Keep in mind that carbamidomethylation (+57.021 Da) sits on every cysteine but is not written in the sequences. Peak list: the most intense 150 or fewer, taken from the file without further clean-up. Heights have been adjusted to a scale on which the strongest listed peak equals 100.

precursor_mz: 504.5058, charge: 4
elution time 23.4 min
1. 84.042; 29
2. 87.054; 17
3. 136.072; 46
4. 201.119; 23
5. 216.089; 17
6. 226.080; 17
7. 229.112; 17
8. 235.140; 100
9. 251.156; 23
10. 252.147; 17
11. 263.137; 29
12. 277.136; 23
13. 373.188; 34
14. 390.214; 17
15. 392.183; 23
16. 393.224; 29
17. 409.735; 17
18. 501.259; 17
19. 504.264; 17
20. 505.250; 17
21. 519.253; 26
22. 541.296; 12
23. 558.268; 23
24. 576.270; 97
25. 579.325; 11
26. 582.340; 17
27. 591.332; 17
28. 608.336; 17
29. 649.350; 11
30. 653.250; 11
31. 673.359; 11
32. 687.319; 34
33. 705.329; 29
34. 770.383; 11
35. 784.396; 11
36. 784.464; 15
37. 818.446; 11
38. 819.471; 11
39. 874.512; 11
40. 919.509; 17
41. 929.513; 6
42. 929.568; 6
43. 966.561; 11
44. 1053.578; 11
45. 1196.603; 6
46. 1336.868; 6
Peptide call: YVEVHRPLSQTEGENTR
Probability correct: 0.99
Elemental formula: C85H135N27O30 | Precursor error: +3.6 ppm | Cleavages seen: 8 of 16 | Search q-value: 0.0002 | Neutral mass: 2013.994 Da | Order not shown by the fragments: Y1-V2, V4-R6, P7-S9, Q10-T11, N15-R17
Annotation: immonium E-H2O (84.04); immonium N (87.05); a1 (136.07); a2 (235.14); b2 (263.14); y3-NH3 (373.19); y3 (390.21); b3 (392.18); y4-H2O (501.26); y4 (519.25); b9^2+ (541.30); y5-H2O (558.27); y5 (576.27); y6-H2O (687.32); y6 (705.33); b6 (784.40)

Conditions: The protein sample was treated with trypsin for digestion.